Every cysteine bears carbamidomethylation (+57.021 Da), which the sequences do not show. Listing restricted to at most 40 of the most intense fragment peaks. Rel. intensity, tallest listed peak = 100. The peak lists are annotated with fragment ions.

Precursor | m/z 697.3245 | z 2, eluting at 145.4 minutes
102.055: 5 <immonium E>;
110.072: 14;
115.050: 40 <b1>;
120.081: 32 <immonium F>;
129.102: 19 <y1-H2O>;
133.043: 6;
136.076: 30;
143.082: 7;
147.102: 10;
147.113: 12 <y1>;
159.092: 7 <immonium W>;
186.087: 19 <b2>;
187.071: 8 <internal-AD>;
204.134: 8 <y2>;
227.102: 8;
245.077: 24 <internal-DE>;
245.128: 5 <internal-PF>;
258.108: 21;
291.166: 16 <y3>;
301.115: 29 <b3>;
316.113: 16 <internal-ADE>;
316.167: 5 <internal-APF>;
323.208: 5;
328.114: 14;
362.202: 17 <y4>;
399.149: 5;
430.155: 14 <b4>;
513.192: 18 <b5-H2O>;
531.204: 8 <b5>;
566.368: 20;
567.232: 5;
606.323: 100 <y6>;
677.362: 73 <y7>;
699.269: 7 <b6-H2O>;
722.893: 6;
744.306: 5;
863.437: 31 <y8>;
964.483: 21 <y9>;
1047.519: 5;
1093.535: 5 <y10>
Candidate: [+43.0058]-AADETWAPFASGK
Chance of being right: 0.90
Also possible: none found
Molecular formula: C62H88N16O21
Monoisotopic mass: 1392.6310 Da
Precursor mass error: +2.5 ppm
Matched intensity: 77%
Backbone bonds with an ion: 11 of 12
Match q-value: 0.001
Residues the ladder does not order: P8-F9

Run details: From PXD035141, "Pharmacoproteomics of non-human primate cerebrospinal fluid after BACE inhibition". Sampled organism(s): Macaca mulatta. The sample: material: cerebrospinal fluid. The protease here was trypsin. The instrument was Q Exactive, and the fragmentation method was HCD.